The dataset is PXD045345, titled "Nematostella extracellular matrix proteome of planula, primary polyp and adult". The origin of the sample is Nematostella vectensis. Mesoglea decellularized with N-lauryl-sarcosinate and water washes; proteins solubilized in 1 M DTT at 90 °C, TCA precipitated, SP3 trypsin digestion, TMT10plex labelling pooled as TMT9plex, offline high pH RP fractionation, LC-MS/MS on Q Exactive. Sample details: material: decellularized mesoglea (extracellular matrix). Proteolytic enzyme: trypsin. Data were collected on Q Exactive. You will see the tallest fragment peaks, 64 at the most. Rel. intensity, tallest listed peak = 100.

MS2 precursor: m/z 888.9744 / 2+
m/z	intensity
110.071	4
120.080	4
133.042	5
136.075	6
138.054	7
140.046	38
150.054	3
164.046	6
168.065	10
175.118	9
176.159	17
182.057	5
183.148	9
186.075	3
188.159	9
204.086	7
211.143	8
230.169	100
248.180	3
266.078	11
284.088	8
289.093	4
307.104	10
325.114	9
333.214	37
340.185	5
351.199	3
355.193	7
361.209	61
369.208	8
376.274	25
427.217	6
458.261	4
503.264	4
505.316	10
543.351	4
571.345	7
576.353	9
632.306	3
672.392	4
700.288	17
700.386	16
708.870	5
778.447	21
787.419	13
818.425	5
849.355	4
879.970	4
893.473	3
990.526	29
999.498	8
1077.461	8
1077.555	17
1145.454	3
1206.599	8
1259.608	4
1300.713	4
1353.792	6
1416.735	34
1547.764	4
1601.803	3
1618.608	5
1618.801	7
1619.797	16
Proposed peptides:
#1 (+229.16)-MPLESPDTTAEK(+229.16) (99%)
Modified residues: a TMT 6/10/11-plex tag on the N-terminus and a TMT 6/10/11-plex tag on K12
Precursor mass error: -2.2 ppm
Matched intensity: 61%
Organism: Nematostella vectensis
Order not shown by the fragments: none
Fragment ions: y1 = 376.274; y2 = 505.316; y3 = 576.353; y5 = 778.447; y6 = 893.473; y7 = 990.526; y8 = 1077.555; y9 = 1206.599; y11 = 1416.735; y11^2 = 708.870; b1 = 361.209; b2 = 458.261; b3 = 571.345; b4 = 700.386; b5 = 787.419; b7 = 999.498; a1 = 333.214; a3 = 543.351; a4 = 672.392; precursor-H2O^2 = 879.970; internal PL-CO = 183.148; internal PL = 211.143; internal PLE = 340.185; internal PLES = 427.217; intact tag = 230.169